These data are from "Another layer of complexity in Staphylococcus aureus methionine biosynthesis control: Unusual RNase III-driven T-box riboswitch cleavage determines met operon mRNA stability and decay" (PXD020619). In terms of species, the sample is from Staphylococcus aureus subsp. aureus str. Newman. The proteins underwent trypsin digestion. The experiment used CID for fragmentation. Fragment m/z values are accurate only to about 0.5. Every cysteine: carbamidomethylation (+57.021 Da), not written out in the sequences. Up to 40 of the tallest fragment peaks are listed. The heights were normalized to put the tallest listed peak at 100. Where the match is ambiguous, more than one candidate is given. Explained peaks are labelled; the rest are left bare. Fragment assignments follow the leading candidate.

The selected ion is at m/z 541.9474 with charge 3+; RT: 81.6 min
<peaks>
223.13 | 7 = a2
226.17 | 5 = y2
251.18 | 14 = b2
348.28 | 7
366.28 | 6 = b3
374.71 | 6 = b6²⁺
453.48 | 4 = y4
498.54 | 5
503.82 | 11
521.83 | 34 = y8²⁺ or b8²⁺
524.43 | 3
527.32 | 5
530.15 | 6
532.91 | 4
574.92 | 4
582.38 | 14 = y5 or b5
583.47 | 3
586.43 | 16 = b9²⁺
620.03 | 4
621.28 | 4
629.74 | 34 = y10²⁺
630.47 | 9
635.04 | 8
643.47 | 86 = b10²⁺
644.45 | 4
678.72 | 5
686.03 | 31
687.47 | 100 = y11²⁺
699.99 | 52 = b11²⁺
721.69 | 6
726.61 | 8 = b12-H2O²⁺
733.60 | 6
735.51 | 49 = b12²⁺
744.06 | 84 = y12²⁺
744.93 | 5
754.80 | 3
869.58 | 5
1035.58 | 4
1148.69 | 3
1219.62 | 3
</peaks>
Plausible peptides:
1. HLDTDR[+10.0083]FFENIAK[+8.0142] [0.99]
Chemical formula: C60[13C]12H108N14[15N]6O22
Mass error: +2.0 ppm
Bond coverage: 8 of 12
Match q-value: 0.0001
Species: Staphylococcus aureus
Neutral mass: 1622.820 Da